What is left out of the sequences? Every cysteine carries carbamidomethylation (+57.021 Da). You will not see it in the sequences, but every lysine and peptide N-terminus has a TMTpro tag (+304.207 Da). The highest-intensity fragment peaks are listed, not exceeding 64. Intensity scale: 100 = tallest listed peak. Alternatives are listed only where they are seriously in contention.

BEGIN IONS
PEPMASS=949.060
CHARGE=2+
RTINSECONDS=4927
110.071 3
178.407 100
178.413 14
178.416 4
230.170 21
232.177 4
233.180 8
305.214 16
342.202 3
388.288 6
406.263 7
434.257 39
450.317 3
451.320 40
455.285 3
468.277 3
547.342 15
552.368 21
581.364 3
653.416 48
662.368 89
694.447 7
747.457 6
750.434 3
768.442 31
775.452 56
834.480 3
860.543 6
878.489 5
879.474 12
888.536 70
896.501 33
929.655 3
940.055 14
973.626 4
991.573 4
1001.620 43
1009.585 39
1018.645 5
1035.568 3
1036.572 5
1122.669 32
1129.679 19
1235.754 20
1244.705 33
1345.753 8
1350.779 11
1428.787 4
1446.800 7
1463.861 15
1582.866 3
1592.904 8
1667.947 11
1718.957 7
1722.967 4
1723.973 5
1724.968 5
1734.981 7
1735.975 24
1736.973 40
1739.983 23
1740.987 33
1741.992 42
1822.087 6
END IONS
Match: ELDILLQDTTK
Chance of being right: 99%
Modified residues: only the fixed ones; Molecular formula: C72[13C]14H147N15[15N]4O27; Calculated monoisotopic mass: 1896.1065 Da; Explained intensity: 65%; Bonds covered: 10 of 10; From protein: Charged multivesicular body protein 7 (CHMP7, Q8WUX9)
Annotation: 662.368 b3, 888.536 b5, 775.452 b4, 653.416 y3, 1001.620 b6, 451.320 y1, 1009.585 y6, 434.257 b1, 896.501 y5, 1244.705 b8, 1122.669 y7, 768.442 y4, 552.368 y2, 1235.754 y8, 1129.679 b7, 305.214 whole tag, 547.342 b2, 1463.861 y10, 940.055 prec-18^2, 879.474 y5-17, 1350.779 y9, 1345.753 b9, 1446.800 b10, 406.263 a1, 860.543 a5, 747.457 a4, 878.489 y5-18, 1428.787 b10-18, 973.626 a6, 991.573 y6-18, 750.434 y4-18, 455.285 int(LDIL), 342.202 int(LDI)

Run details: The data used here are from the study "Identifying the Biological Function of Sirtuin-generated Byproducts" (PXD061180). This sample is of Homo sapiens origin. Sample conditions: strain: HCT116; material: cell lysate; extract: soluble fraction after 48-58 °C heat gradient; multiplexed treatments: water control, O-acetyl-ADP-ribose, ADP-ribose, nicotinamide, NAD, AMP (1 mM each). Proteolysis: trypsin. The fragmentation method was HCD, and the measurements were made on Orbitrap Fusion Lumos.